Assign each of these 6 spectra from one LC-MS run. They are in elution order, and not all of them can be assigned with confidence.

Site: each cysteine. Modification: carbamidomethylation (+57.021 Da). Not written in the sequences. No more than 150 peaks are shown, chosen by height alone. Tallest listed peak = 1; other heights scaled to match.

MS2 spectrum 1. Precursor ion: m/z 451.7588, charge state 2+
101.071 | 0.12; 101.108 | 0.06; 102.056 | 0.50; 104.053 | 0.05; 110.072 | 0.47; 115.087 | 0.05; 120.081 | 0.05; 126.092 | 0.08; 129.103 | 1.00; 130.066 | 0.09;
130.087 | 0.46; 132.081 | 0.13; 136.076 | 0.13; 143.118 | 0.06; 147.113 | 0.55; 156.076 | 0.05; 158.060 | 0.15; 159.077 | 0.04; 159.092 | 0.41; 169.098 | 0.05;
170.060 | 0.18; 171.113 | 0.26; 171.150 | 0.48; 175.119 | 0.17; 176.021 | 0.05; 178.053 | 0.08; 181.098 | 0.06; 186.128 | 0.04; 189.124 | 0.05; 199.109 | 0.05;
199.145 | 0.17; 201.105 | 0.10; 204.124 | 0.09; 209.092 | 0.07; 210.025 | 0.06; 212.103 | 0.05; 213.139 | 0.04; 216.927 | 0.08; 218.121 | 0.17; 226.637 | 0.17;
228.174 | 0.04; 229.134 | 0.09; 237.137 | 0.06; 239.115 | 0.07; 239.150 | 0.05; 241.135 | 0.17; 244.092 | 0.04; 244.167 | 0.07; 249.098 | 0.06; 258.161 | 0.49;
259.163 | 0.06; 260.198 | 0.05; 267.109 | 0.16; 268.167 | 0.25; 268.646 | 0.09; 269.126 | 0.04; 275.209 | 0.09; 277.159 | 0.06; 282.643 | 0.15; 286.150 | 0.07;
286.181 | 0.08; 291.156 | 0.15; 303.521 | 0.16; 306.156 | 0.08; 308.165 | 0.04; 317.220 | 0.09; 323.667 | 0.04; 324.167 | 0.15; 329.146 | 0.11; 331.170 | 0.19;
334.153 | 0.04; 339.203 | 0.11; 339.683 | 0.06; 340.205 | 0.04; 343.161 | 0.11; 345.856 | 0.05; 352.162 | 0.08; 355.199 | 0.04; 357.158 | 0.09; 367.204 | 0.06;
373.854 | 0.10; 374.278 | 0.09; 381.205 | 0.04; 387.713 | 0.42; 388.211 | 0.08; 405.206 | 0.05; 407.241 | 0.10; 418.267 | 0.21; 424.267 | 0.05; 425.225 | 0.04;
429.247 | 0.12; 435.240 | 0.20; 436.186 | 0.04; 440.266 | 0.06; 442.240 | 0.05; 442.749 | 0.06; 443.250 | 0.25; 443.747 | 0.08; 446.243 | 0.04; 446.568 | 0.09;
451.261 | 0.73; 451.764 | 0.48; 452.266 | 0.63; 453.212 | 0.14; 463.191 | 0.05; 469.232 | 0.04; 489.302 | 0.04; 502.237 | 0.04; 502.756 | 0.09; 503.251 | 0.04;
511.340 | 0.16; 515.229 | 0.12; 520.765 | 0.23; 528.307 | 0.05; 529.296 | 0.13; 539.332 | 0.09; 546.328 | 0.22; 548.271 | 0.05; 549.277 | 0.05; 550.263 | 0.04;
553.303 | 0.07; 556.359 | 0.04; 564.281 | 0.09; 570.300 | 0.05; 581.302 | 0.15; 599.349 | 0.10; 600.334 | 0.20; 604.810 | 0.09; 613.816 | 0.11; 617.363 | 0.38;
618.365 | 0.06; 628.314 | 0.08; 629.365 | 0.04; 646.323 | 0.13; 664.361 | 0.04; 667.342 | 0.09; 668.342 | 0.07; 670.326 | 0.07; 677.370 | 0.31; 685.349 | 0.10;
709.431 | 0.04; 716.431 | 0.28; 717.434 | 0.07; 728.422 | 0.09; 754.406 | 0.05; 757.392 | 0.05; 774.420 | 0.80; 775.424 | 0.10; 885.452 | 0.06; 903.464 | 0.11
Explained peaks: 101.071 -> imm Q; 101.108 -> imm K; 129.103 -> y1-H2O+; 130.087 -> y1-NH3+; 147.113 -> y1+; 159.092 -> imm W; 258.161 -> a2+; 259.163 -> a2+ 13C; 275.209 -> y2+; 343.161 -> internal VQD; 374.278 -> y3+; 443.250 -> precursor-NH3++; 489.302 -> y4+; 599.349 -> y5-H2O+; 600.334 -> y5-NH3+; 617.363 -> y5+; 618.365 -> y5+ 13C; 628.314 -> b5+; 716.431 -> y6+; 717.434 -> y6+ 13C
Proposed peptide: WVQDVKK [85%]
Explained intensity: 24%
Likely interfering peptide: KSVHEPMQTGIK, 3+, precursor 452.24. Ions: 260.198 -> y2+; 317.220 -> y3+; 418.267 -> y4+; 452.266 -> b4+; 546.328 -> y5+; 581.302 -> b5+; 677.370 -> y6+; 774.420 -> y7+; 903.464 -> y8+

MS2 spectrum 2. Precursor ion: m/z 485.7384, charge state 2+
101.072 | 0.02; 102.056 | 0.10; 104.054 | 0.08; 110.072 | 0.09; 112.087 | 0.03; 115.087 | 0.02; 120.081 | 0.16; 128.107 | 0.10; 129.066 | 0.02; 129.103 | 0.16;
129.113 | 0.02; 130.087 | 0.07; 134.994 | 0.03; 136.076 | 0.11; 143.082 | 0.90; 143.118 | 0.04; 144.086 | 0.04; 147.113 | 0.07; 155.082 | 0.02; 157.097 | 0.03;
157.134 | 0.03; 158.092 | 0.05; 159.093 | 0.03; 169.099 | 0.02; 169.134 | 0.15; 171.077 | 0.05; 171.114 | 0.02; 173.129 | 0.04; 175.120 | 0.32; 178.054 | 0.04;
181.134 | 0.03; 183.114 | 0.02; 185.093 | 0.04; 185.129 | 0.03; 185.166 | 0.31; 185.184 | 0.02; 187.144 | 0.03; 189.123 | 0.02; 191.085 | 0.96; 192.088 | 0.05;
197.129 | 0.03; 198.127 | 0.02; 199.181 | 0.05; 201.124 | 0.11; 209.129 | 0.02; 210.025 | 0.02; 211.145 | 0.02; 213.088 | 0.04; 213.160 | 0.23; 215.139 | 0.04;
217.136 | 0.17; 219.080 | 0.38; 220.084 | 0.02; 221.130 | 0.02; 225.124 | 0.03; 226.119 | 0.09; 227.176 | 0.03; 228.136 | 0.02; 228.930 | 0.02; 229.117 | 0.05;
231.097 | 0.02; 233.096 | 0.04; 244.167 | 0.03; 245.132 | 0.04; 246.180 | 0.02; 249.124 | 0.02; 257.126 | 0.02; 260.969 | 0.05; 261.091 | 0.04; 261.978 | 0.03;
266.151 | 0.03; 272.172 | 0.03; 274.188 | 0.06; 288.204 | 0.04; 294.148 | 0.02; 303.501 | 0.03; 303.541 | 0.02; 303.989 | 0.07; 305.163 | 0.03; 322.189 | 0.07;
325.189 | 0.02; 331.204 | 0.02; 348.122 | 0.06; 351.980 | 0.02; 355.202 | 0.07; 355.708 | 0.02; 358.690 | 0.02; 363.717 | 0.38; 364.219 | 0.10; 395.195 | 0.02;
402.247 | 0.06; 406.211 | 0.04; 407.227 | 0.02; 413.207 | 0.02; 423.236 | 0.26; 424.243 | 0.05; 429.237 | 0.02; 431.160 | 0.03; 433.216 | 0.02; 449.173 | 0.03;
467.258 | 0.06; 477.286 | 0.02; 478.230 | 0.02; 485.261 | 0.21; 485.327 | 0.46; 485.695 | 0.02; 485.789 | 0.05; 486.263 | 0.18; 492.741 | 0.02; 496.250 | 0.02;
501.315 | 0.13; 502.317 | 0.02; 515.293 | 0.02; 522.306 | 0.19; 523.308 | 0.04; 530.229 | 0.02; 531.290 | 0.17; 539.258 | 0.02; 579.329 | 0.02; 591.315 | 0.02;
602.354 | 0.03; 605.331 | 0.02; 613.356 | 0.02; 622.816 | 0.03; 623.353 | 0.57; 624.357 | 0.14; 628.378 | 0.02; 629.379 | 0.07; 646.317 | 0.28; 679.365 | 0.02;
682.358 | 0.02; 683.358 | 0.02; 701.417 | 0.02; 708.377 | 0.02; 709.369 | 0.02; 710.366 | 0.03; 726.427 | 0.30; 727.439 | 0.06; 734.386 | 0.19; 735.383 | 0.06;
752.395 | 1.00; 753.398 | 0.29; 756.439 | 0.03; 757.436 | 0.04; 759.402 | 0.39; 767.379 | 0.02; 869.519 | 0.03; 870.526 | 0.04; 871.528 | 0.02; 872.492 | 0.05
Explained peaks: 102.056 -> imm E; 104.054 -> imm M; 112.087 -> imm R-NH3; 120.081 -> imm F; 129.113 -> imm R; 158.092 -> y1-NH3+; 175.120 -> y1+; 233.096 -> b2+; 305.163 -> y2-NH3+; 322.189 -> y2+; 406.211 -> y3-NH3+; 423.236 -> y3+; 424.243 -> y3+ 13C; 431.160 -> b4-H2O+; 449.173 -> b4+; 522.306 -> y4+; 523.308 -> y4+ 13C; 530.229 -> b5-H2O+
Proposed peptide: TMESVTFR [70%]

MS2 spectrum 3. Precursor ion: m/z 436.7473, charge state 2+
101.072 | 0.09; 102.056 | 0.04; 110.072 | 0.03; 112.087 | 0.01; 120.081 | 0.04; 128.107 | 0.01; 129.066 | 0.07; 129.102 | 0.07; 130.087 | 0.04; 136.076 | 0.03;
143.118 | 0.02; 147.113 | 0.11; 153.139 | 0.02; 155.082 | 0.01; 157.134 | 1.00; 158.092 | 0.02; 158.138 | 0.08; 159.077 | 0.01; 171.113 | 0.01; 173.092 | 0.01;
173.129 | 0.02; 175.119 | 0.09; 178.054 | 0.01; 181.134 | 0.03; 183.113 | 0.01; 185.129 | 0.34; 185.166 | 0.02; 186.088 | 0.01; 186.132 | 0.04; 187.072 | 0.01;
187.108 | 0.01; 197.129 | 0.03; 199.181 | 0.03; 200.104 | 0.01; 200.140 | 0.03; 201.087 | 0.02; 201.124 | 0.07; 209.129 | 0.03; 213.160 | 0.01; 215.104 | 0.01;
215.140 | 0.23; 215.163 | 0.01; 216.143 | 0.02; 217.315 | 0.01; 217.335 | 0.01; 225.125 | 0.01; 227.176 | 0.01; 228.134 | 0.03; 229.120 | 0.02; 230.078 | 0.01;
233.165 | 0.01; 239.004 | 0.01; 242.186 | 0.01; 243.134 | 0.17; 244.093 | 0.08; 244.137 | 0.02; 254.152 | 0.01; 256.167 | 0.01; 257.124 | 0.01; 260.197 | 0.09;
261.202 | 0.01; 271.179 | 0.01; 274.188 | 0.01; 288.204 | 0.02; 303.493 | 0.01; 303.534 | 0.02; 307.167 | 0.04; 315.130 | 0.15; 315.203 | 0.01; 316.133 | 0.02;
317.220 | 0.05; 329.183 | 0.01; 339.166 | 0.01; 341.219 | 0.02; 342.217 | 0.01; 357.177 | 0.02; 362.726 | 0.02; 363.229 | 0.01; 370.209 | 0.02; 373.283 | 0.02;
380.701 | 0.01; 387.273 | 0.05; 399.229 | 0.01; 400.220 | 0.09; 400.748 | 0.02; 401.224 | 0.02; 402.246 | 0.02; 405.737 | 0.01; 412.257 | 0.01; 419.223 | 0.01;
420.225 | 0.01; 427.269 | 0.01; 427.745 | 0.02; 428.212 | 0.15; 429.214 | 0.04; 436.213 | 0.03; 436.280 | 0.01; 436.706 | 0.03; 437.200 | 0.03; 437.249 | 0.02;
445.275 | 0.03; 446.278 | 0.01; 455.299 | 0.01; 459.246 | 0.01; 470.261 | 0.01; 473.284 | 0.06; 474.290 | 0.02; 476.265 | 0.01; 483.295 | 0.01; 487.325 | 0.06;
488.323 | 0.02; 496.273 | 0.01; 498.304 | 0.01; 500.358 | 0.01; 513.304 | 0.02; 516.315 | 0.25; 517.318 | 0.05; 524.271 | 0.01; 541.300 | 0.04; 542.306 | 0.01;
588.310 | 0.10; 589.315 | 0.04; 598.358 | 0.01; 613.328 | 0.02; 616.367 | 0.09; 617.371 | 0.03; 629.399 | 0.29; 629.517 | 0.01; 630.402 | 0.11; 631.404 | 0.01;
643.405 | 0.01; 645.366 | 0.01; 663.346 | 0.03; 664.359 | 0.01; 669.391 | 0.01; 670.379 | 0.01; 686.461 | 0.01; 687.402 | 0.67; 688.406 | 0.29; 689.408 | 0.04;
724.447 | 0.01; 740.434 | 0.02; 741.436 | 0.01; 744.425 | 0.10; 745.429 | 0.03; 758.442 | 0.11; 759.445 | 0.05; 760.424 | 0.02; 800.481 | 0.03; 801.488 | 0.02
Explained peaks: 101.072 -> a1+; 102.056 -> imm E; 112.087 -> imm R-NH3; 158.092 -> y1-NH3+; 175.119 -> y1+; 200.140 -> a2+; 228.134 -> b2+; 274.188 -> y2+; 329.183 -> a3+; 339.166 -> b3-H2O+; 357.177 -> b3+; 387.273 -> y3+; 427.745 -> precursor-H2O++; 498.304 -> y4-H2O+; 516.315 -> y4+; 517.318 -> y4+ 13C; 744.425 -> y6+; 745.429 -> y6+ 13C
Proposed peptide: QVEEIVR [80%]

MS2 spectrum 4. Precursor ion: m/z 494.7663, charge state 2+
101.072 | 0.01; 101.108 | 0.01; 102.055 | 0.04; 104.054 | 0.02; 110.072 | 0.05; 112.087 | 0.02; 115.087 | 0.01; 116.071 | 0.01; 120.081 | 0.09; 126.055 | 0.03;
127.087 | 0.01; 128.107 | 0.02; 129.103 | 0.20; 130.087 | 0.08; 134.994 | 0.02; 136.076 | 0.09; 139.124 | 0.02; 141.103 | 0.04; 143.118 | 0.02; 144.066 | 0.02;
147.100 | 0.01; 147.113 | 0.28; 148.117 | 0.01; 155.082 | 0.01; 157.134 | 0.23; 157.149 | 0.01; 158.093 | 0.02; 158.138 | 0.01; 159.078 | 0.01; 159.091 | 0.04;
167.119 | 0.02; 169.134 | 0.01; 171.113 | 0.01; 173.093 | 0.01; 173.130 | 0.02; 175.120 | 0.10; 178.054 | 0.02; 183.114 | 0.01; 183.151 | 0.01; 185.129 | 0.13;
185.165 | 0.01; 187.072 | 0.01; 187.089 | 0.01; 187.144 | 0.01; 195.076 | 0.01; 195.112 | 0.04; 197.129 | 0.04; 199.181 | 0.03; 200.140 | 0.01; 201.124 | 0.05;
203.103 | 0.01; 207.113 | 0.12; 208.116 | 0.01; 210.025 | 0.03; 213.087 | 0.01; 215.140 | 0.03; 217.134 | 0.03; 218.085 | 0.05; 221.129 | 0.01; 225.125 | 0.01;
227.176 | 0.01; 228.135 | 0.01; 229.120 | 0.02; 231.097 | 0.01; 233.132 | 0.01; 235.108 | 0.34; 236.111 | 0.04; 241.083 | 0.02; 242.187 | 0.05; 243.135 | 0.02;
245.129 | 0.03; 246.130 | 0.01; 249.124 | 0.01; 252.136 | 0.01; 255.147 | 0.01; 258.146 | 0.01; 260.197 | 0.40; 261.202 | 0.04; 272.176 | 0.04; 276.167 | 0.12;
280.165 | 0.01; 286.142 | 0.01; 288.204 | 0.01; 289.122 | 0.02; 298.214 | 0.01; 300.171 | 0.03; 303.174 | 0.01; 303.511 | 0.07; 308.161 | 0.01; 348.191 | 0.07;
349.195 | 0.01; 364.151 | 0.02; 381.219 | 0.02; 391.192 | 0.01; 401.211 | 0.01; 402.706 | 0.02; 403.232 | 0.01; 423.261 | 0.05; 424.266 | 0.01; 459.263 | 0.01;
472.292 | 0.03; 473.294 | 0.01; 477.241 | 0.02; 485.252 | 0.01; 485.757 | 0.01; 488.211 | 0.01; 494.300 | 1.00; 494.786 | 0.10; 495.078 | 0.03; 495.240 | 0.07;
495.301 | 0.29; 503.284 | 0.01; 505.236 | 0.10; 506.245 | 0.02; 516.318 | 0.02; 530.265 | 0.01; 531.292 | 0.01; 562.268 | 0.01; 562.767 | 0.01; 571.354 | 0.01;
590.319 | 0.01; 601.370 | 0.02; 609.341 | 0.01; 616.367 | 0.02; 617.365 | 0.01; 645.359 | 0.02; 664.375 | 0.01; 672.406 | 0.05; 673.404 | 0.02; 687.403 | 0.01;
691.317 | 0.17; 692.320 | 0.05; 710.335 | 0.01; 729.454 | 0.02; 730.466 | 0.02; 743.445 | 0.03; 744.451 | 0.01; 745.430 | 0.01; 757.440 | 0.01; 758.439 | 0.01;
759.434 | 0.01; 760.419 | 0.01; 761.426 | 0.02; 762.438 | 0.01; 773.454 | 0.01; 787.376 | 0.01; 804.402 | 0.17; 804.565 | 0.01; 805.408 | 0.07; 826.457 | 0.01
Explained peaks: 112.087 -> imm R-NH3; 157.134 -> a2+; 158.093 -> y1-NH3+; 158.138 -> a2+ 13C; 159.091 -> imm W; 167.119 -> b2-H2O+; 175.120 -> y1+; 185.129 -> b2+; 276.167 -> y2+; 298.214 -> b3+; 391.192 -> y3+; 402.706 -> y6++; 488.211 -> y4-NH3+; 505.236 -> y4+; 506.245 -> y4+ 13C; 691.317 -> y5+; 692.320 -> y5+ 13C; 787.376 -> y6-NH3+; 804.402 -> y6+; 805.408 -> y6+ 13C
Proposed peptide: AILWNDTR [85%]
Explained intensity: 20%

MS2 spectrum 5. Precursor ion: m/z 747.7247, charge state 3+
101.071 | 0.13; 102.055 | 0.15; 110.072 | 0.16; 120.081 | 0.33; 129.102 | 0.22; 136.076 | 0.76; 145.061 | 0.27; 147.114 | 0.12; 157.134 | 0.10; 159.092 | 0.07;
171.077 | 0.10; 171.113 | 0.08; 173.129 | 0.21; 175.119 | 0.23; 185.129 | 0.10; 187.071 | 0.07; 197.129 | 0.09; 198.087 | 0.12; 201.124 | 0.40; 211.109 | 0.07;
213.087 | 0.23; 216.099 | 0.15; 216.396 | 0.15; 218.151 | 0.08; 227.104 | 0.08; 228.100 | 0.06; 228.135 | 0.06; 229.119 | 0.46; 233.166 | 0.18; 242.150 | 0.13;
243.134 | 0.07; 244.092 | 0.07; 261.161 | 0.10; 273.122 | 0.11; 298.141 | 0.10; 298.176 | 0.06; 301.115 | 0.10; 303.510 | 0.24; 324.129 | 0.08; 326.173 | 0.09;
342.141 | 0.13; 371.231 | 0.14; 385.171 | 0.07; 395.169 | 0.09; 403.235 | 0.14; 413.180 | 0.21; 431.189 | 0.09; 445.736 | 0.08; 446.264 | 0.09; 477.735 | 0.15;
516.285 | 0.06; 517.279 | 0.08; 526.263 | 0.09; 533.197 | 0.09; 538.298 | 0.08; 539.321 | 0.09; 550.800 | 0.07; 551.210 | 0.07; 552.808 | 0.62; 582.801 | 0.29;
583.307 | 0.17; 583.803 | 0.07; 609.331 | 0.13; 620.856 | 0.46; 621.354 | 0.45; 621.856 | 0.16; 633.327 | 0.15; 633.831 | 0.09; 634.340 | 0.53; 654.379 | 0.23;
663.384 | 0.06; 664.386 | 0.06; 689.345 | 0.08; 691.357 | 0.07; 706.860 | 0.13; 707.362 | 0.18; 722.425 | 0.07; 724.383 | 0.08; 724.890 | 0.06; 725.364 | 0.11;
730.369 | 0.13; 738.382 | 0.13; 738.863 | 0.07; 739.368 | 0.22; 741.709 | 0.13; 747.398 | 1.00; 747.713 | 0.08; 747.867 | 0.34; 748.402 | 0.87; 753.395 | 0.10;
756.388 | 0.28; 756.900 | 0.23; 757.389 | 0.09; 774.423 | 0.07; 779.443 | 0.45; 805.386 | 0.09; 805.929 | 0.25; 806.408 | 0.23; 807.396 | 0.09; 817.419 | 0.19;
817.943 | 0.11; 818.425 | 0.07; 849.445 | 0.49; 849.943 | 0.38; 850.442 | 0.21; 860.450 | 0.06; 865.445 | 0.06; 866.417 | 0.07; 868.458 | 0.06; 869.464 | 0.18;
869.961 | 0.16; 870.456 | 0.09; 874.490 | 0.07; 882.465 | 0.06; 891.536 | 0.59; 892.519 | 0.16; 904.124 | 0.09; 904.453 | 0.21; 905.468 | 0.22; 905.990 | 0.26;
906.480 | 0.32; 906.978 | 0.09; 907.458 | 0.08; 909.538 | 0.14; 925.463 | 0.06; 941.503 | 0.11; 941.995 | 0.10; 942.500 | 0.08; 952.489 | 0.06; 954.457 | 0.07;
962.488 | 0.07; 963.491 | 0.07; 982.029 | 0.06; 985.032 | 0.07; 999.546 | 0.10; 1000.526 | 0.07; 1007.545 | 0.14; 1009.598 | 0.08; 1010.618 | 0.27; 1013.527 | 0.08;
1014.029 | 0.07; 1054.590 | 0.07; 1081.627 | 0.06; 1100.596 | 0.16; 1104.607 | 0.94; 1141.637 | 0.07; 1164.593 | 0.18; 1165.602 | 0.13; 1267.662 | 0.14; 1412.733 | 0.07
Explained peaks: 110.072 -> imm H; 136.076 -> imm Y; 145.061 -> b2+; 175.119 -> y1+; 198.087 -> b3-H2O+; 216.099 -> b3+; 243.134 -> y4-NH3++; 273.122 -> b4+; 342.141 -> b5-H2O+; 371.231 -> internal ALSV; 413.180 -> b6-H2O+; 431.189 -> b6+; 526.263 -> b7-H2O+; 706.860 -> y13++; 707.362 -> y13++ 13C; 730.369 -> b9+; 741.709 -> precursor-H2O+++; 756.388 -> y14++; 805.929 -> y15++; 849.445 -> y16++; 849.943 -> y16++ 13C; 850.442 -> y16++ 13C2; 905.990 -> y17++; 941.503 -> y18++; 985.032 -> y19++; 1013.527 -> y20++; 1014.029 -> y20++ 13C; 1412.733 -> y13+
Proposed peptide: SGAGSALSVVYTPLHGAGNMPVR [90%]
Explained intensity: 21%

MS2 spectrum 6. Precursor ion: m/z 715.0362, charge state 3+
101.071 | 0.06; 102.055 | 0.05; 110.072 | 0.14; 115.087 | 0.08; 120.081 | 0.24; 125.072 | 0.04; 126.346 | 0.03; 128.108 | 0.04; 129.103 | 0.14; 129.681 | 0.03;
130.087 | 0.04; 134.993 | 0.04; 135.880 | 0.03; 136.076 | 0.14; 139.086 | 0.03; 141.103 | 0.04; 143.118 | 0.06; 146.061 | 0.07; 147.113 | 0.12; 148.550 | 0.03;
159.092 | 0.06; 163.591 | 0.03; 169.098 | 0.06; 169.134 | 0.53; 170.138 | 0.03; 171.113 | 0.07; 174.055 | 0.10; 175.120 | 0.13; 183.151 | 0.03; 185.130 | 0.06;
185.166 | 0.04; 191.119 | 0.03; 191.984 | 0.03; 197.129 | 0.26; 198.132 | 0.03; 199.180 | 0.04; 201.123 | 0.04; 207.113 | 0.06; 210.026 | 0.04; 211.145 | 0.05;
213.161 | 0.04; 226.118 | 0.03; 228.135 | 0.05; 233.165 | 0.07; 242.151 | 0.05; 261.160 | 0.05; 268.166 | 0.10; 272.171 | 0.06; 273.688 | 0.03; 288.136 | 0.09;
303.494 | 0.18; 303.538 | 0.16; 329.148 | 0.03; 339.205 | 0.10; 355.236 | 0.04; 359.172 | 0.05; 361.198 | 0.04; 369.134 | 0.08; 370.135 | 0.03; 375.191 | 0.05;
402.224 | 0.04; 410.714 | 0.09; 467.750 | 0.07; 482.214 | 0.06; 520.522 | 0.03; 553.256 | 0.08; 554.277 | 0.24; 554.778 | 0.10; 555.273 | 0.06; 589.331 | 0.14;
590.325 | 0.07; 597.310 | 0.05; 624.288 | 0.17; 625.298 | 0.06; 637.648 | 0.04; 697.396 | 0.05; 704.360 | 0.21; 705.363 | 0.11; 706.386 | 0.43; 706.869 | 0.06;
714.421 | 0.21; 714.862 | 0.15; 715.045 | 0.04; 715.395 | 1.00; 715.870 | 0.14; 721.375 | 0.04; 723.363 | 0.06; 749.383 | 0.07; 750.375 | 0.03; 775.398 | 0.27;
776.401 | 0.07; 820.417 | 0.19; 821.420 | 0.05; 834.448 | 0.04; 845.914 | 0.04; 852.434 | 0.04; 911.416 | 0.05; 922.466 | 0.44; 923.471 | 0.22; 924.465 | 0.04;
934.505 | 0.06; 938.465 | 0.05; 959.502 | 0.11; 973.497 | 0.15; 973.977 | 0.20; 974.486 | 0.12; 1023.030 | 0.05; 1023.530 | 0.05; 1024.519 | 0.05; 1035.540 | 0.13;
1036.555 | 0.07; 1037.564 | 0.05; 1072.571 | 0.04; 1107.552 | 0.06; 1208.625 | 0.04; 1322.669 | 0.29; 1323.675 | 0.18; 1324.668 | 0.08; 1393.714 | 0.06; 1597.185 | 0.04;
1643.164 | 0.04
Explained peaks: no ion series assigned
Proposed peptide: no confident match

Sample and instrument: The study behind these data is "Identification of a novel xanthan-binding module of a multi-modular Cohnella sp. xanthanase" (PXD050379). The analysed material came from Cohnella sp. Experimental condition: strain: 56 VKM B-36720; genome: JAZDQE000000000; material: culture supernatant (secretome); extract: in-gel tryptic digest. Proteins were subjected to digestion with trypsin. Acquisition: HCD on Q Exactive HF.